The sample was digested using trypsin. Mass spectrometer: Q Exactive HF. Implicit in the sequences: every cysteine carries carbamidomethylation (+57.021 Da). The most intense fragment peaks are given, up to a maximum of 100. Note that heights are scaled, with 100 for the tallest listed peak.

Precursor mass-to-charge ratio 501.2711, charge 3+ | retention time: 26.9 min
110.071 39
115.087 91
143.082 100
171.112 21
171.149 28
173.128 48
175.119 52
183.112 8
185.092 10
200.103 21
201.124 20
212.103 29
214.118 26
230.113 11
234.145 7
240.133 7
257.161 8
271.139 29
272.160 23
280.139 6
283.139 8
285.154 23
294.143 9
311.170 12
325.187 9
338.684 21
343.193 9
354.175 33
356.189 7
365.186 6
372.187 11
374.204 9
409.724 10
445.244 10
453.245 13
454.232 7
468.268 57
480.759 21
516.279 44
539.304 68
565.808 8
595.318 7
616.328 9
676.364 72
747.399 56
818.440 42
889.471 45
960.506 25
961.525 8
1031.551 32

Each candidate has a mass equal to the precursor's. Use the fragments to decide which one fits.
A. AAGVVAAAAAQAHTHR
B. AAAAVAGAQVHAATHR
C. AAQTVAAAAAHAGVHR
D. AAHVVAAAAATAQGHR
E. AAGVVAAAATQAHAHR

The answer is C, AAQTVAAAAAHAGVHR. Ion matches (b and y): 4 for A, 4 for B, 20 for C, 3 for D and 3 for E.

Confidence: 99%
Peak assignments:
m/z 143.082: b2
m/z 115.087: a2
m/z 676.364: y6
m/z 539.304: y5
m/z 468.268: y4
m/z 747.399: y7
m/z 175.119: y1
m/z 173.128: internal TV-CO
m/z 889.471: y9
m/z 516.279: y11++
m/z 818.440: y8
m/z 110.071: immonium H
m/z 354.175: b4-H2O
m/z 1031.551: y11
m/z 271.139: b3
m/z 212.103: internal QT-H2O
m/z 214.118: internal AAA
m/z 960.506: y10
m/z 285.154: internal AAAA
m/z 272.160: internal TVA
m/z 338.684: y6++
m/z 171.112: internal VA
m/z 200.103: internal AQ
m/z 480.759: y10++
m/z 201.124: internal TV
m/z 453.245: b5-H2O
m/z 230.113: internal QT
m/z 372.187: b4
m/z 445.244: y9++
m/z 409.724: y8++
m/z 616.328: y13++
m/z 374.204: y7++
m/z 565.808: y12++
m/z 183.112: internal TV-H2O
m/z 595.318: b7-H2O
m/z 454.232: b5-NH3
m/z 280.139: internal AAH